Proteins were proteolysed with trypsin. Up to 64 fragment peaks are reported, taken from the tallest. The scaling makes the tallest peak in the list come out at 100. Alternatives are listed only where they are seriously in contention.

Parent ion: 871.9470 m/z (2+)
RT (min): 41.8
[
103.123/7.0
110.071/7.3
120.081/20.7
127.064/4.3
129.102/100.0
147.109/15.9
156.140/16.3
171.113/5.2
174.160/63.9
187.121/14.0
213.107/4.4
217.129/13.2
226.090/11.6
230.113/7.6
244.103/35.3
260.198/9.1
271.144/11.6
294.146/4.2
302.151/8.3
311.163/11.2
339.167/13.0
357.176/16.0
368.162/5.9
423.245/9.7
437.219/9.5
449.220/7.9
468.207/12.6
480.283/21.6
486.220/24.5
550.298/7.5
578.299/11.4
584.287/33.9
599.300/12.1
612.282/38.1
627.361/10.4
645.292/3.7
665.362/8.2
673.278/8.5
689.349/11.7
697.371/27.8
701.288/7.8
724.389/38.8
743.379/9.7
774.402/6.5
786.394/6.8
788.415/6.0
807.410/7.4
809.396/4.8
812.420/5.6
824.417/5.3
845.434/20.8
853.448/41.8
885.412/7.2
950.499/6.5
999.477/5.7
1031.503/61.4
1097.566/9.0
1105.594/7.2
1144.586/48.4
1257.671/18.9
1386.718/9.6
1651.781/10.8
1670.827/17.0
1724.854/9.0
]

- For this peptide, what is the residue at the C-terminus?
  K, that is, lysine.

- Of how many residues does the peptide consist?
  It contains 16 residues.

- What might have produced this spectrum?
  ENIEIIGEGVNEADLK (prob. 99%)

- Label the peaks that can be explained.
  129.102 -> y1-H2O, 1031.503 -> y10, 1144.586 -> y11, 486.220 -> b4, 845.434 -> y8, 1257.671 -> y12, 357.176 -> b3, 339.167 -> b3-H2O, 468.207 -> b4-H2O, 599.300 -> b5, 689.349 -> y6, 1386.718 -> y13, 260.198 -> y2, 788.415 -> y7

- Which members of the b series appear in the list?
  b3, b4 and b5.

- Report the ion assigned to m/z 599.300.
  m/z 599.300 = b5; the first 5 residues (ENIEI), charge 1+.

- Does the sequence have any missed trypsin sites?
  None present.